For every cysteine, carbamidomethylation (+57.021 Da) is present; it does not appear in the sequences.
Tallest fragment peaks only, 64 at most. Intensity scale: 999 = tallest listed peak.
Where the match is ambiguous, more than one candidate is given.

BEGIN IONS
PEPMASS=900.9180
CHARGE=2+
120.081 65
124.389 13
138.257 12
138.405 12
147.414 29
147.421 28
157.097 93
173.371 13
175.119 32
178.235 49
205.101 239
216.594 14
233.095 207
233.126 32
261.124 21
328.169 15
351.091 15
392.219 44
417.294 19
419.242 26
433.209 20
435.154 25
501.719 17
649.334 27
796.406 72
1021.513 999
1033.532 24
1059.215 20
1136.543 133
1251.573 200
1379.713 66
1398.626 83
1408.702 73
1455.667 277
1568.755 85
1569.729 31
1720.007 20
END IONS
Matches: {"TMLGFDDPQFTELMR": "near certain"}
Modifications: none
Mass error: -0.4 ppm
Explained intensity: 80%
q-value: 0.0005
Precursor neutral mass: 1799.821 Da
Cleavage: one end was not made by the enzyme
Residues whose order the peaks leave open: T1-M2, P8-Q9, T11-E12, L13-M14
Labelled peaks: {"y8": 1021.513, "y12": 1455.667, "a2": 205.101, "b2": 233.095, "y10": 1251.573, "y9": 1136.543, "y13": 1568.755, "y11": 1398.626, "y6": 796.406, "imm F": 120.081, "y1": 175.119, "y5": 649.334, "y3": 419.242, "int GFDD": 435.154, "int LGFD": 433.209, "b3-18": 328.169}

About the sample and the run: Species in the dataset: Spodoptera frugiperda and Trichoplusia ni. Sample details: strain: High Five; material: cells; extract: tryptic peptides, high pH reversed-phase prefractionated; method: MaxQuant Andromeda peak list, HCD FTMS. The protease here was trypsin. Charge deconvolution was applied to those fragments whose charge was readable.